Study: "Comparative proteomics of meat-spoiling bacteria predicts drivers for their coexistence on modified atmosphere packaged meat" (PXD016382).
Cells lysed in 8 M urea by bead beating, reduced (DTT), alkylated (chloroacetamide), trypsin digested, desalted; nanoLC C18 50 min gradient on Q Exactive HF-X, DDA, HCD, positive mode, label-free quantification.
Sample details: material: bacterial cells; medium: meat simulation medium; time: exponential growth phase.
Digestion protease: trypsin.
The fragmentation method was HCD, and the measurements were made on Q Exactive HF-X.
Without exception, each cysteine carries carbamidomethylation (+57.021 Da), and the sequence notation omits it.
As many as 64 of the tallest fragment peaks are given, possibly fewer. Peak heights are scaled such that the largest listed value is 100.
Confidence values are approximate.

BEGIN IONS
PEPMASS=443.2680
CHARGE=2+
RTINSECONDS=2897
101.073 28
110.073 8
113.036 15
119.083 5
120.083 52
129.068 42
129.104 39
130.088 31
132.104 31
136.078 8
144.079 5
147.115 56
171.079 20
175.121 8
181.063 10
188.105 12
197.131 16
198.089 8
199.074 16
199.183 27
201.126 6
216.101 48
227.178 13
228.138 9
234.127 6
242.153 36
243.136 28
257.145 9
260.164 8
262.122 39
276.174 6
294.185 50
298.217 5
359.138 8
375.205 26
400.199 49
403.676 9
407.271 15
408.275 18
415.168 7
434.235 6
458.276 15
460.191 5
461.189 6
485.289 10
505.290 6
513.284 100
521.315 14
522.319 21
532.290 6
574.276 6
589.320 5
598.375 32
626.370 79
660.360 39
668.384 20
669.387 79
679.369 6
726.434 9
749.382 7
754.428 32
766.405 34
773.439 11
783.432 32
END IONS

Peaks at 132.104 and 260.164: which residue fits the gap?
Delta = 128.060; match: glutamine (Q) (residue mass 128.059).

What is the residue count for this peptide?
Number of residues: 7.

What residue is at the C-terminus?
That is leucine or isoleucine (L/I).

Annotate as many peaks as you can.
| m/z | ion |
|---|---|
| 132.10 | y1 |
| 260.16 | y2 |
| 400.20 | b3 |
| 513.28 | b4 |
| 257.15 | b4++ |
| 626.37 | b5 |
| 754.43 | b6 |
| 242.15 | y2-H2O |
| 243.14 | y2-NH3 |
| 485.29 | a4 |
| 598.38 | a5 |
| 726.43 | a6 |
| 101.07 | immonium Q |

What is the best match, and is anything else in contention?
RNEILQL
Estimated probability: 85%
Competing matches: another sequence or form [15%]

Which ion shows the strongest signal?
The peak at m/z 513.284 is the ion b4, which here means the first 4 residues (RNEI), charge 1+.

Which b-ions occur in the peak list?
b3, b4, b5 and b6.

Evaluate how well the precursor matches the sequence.
We calculate m/z 443.2613, so the error is +15.2 ppm.

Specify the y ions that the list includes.
y1 and y2.